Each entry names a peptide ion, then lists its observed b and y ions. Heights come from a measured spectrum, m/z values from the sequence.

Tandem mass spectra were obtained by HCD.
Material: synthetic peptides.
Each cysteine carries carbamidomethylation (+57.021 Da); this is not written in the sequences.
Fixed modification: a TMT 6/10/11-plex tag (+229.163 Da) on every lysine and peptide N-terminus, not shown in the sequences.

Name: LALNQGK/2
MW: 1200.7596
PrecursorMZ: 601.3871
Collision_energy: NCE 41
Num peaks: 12
343.254 999 b1
376.276 240 y1
414.291 549 b2
433.297 699 y2
527.375 240 b3
561.356 210 y3
641.418 220 b4
675.399 340 y4
769.477 110 b5
788.483 220 y5
826.498 30 b6
859.520 639 y6

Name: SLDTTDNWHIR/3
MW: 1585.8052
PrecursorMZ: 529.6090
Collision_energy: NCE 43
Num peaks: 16
175.119 500 y1
213.135 100 y3++
288.203 320 y2
306.174 20 y4++
317.202 310 b1
425.262 450 y3
430.286 320 b2
545.313 999 b3
611.341 150 y4
646.361 170 b4
725.384 170 y5
747.409 30 b5
840.411 110 y6
862.436 160 b6
941.459 20 y7
976.478 60 b7

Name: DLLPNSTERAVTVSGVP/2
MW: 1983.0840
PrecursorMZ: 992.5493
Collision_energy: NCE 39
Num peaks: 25
116.071 180 y1
215.139 30 y2
272.160 10 y3
345.197 999 b1
458.281 809 b2
571.365 629 b3
628.346 90 b9++
663.864 30 b10++
668.418 20 b4
713.399 40 b11++
763.922 90 b12++
782.461 50 b5
813.457 50 b13++
856.973 90 b14++
869.493 30 b6
885.483 350 b15++
935.018 80 b16++
970.541 30 b7
1099.583 30 b8
1115.605 20 y11
1202.638 30 y12
1316.680 40 y13
1413.733 320 y14
1526.817 50 y15
1639.901 50 y16

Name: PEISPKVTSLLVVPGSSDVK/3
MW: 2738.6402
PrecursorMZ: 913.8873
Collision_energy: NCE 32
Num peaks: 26
376.276 120 y1
456.266 60 b2
459.758 200 y7++
475.344 220 y2
509.293 50 y8++
555.850 40 b6++
569.350 40 b3
590.371 30 y3
605.384 70 b7++
655.908 80 b8++
677.403 30 y4
699.424 110 b9++
755.966 360 b10++
764.435 40 y5
812.508 659 b11++
821.457 70 y6
862.042 999 b12++
911.576 939 b13++
918.509 969 y7
1017.578 160 y8
1042.640 20 y16++
1086.156 20 y17++
1116.646 80 y9
1133.159 20 b18++
1229.730 40 y10
1822.145 10 b13

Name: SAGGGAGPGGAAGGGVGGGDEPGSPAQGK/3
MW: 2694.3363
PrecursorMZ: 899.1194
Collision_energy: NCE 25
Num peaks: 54
317.202 20 b1
365.226 250 y5++
376.276 50 y1
388.239 30 b2
408.742 60 y6++
433.297 250 y2
445.261 20 b3
485.780 989 y8++
502.282 40 b4
550.301 50 y9++
559.304 50 b5
561.356 140 y3
630.341 250 b6
632.393 50 y4
636.325 20 y11++
664.836 50 y12++
687.362 260 b7
693.347 190 y13++
729.446 779 y5
742.881 40 y14++
771.391 50 y15++
799.902 40 y16++
816.478 80 y6
828.413 100 y17++
841.437 80 b9
863.932 60 y18++
873.499 90 y7
898.458 999 b10
899.450 689 y19++
927.961 10 y20++
969.495 300 b11
970.552 889 y8
1004.998 40 y22++
1033.509 60 y23++
1040.532 350 b12
1097.554 130 b13
1099.594 90 y9
1154.575 120 b14
1211.597 150 b15
1214.621 50 y10
1271.643 70 y11
1310.665 350 b16
1328.664 100 y12
1367.687 120 b17
1385.686 330 y13
1424.708 50 b18
1481.729 30 b19
1484.754 20 y14
1541.776 20 y15
1596.756 50 b20
1598.797 20 y16
1655.819 30 y17
1725.799 170 b21
1966.905 10 b24